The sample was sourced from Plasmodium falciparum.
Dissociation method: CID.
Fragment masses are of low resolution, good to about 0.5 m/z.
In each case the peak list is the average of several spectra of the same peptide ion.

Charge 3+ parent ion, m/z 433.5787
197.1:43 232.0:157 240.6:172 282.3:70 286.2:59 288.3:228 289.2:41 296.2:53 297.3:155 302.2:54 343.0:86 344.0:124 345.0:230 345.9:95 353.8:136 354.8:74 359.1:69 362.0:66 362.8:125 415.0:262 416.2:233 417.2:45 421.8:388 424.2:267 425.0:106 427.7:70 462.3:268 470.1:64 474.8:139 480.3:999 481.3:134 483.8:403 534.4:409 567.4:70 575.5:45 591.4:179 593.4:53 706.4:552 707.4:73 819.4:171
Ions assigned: 232.0 [y(2)], 240.6 [y(4)++], 296.2 [b(6)++], 297.3 [y(5)++], 353.8 [b(7)++], 427.7 [parent-H2O+++], 462.3 [y(4)-H2O], 474.8 [b(9)-H2O++], 480.3 [y(4)], 481.3 [y(4) 13C], 483.8 [b(9)++], 534.4 [b(10)++], 591.4 [b(6)], 593.4 [y(5)], 706.4 [b(7)], 707.4 [b(7) 13C], 819.4 [b(8)]
Likeliest peptide: AHIVGIDIFTGR, probability 90%
Modifications: none
Elemental formula: C59H95N17O16
Intensity explained: 59%
Order not fixed by the main ion series: A1-I6, G11-R12